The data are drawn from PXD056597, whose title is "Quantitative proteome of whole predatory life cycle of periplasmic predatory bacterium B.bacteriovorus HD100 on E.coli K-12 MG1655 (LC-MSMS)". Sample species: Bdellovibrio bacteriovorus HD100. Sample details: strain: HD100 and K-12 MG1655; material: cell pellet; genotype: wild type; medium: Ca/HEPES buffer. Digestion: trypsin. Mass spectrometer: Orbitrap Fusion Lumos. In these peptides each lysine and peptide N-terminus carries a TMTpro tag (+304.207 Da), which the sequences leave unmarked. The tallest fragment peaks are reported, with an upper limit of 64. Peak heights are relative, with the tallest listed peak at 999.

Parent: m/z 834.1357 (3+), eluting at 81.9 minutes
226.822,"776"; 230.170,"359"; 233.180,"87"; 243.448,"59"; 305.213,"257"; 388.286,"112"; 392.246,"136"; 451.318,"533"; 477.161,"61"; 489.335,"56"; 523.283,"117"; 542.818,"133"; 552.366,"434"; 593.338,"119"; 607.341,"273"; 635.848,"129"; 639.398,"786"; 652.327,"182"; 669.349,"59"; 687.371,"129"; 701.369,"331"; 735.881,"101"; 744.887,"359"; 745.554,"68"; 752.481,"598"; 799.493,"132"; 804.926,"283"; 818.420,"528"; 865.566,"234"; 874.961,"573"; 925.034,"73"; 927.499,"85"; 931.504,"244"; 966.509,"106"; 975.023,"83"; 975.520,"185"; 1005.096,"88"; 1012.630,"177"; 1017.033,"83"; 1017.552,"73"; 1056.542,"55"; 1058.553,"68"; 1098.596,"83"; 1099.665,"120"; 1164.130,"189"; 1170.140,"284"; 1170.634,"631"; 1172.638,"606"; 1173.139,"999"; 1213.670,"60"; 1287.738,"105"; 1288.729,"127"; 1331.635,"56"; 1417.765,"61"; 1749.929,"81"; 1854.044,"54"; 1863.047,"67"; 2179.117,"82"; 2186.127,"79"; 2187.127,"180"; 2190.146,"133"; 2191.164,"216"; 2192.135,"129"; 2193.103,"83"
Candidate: SMEKEGMSFLLSTK (very high)
PTMs: only the fixed ones | Formula: C92[13C]21H189N19[15N]6O32S2 | Monoisotopic mass: 2499.3899 Da | Precursor error: -1.8 ppm | Explained intensity: 50% | Species: Bdellovibrio bacteriovorus | Order taken from the database: none
Fragment assignments: 305.21 -> whole tag, 392.25 -> b1, 451.32 -> y1, 523.28 -> b2, 542.82 -> b4^2, 552.37 -> y2, 607.34 -> b5^2, 635.85 -> b6^2, 639.40 -> y3, 652.33 -> b3, 701.37 -> b7^2, 735.88 -> b8-18^2, 744.89 -> b8^2, 752.48 -> y4, 818.42 -> b9^2, 865.57 -> y5, 874.96 -> b10^2, 925.03 -> y11^2, 931.50 -> b11^2, 966.51 -> b12-17^2, 975.02 -> b12^2, 975.52 -> b12^2 isotope, 1012.63 -> y6, 1017.03 -> b13-17^2, 1099.67 -> y7, 1213.67 -> b5, 1287.74 -> y9